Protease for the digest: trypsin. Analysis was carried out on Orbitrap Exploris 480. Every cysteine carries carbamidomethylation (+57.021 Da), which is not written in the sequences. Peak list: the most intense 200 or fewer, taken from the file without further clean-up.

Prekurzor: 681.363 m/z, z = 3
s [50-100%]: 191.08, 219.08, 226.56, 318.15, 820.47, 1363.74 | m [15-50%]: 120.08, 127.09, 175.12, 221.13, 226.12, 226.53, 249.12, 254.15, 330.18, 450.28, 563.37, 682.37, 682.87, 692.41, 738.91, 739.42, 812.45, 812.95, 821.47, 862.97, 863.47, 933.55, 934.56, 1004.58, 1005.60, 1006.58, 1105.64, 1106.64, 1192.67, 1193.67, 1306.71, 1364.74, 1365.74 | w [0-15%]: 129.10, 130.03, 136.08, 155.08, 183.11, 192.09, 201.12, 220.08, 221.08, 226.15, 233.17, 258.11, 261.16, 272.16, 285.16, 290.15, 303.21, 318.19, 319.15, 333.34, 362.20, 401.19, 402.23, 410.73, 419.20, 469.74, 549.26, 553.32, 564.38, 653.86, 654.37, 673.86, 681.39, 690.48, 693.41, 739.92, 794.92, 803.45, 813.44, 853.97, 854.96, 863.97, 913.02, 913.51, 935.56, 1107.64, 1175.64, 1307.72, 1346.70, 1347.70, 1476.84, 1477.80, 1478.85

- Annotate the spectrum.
  120.08 [imm(F)], 155.08 [b2-CH4SO], 175.12 [y1], 183.11 [internal VT-H2O], 191.08 [a2], 192.09 [a2 M+1], 201.12 [internal VT], 219.08 [b2], 220.08 [b2 M+1], 221.13 [internal TF-CO], 233.17 [internal FL-CO], 249.12 [internal TF], 254.15 [b3-CH4SO], 258.11 [internal QE], 261.16 [internal FL], 272.16 [internal AVT], 285.16 [internal LGN], 290.15 [a3], 303.21 [y2], 318.15 [b3], 319.15 [b3 M+1], 401.19 [b4-H2O], 402.23 [y6-NH3^2], 410.73 [y6^2], 419.20 [b4], 450.28 [y3], 553.32 [y9^2], 563.37 [y4], 653.86 [y11^2], 673.86 [y12-NH3^2], 692.41 [y5], 693.41 [y5 M+1], 738.91 [y13^2], 739.42 [y13^2 M+1], 739.92 [y13^2 M+2], 803.45 [y6-NH3], 812.45 [y14^2], 812.95 [y14^2 M+1], 820.47 [y6], 821.47 [y6 M+1], 853.97 [y15-H2O^2], 862.97 [y15^2], 863.47 [y15^2 M+1], 863.97 [y15^2 M+2], 933.55 [y7], 934.56 [y7 M+1], 935.56 [y7 M+2], 1004.58 [y8], 1105.64 [y9], 1106.64 [y9 M+1], 1107.64 [y9 M+2], 1175.64 [y10-NH3], 1192.67 [y10], 1193.67 [y10 M+1], 1306.71 [y11], 1307.72 [y11 M+1], 1346.70 [y12-NH3], 1347.70 [y12-NH3 M+1], 1363.74 [y12], 1364.74 [y12 M+1], 1365.74 [y12 M+2], 1476.84 [y13]

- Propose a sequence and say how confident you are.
  M[Oxidation]AVTFLGNSTAIQELFKR (99%)

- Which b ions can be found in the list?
  b2, b3 and b4.